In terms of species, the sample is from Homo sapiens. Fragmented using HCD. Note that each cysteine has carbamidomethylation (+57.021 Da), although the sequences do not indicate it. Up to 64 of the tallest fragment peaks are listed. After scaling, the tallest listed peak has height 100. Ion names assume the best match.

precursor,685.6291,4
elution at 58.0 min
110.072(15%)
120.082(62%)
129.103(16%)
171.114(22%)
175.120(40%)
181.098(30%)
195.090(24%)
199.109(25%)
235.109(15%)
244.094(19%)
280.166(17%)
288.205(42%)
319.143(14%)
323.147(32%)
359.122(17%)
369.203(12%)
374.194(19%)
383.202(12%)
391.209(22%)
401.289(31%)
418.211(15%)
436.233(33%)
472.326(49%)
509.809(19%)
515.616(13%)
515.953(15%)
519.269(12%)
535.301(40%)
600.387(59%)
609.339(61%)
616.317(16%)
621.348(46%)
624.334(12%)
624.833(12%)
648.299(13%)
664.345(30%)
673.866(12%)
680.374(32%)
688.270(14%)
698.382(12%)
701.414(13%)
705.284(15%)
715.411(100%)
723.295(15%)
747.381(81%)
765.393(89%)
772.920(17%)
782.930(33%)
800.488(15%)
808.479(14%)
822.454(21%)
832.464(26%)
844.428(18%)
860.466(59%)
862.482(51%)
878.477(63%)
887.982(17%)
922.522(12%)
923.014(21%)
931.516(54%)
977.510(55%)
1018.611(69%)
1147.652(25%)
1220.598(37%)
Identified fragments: b7 765.393; y10 1018.611; b8 878.477; immonium F 120.082; y6 609.339; b8-H2O 860.466; y18++ 931.516; y18+++ 621.348; b5 535.301; y15++ 782.930; b4 436.233; y7 680.374; b3 323.147; internal-PT-H2O 181.098; b6 664.345; y16++ 832.464; internal-PT 199.109; y11 1147.652; b2 195.090; internal-PGHV 391.209; internal-PT-CO 171.114; y10++ 509.809; b7-H2O++ 374.194; immonium H 110.072; internal-VGFN 418.211; y8 808.479; internal-GFN 319.143; b7++ 383.202
Likeliest peptide: GHQLVETLPTVGFNVEPLKAPGHVSL (confidence 0.99)
Mods: none | Molecular formula: C125H199N33O36 | Bond coverage: 14 of 25 | From protein: ADP-ribosylation factor-like protein 11 (ARL11, Q969Q4) | Position in protein: 34-59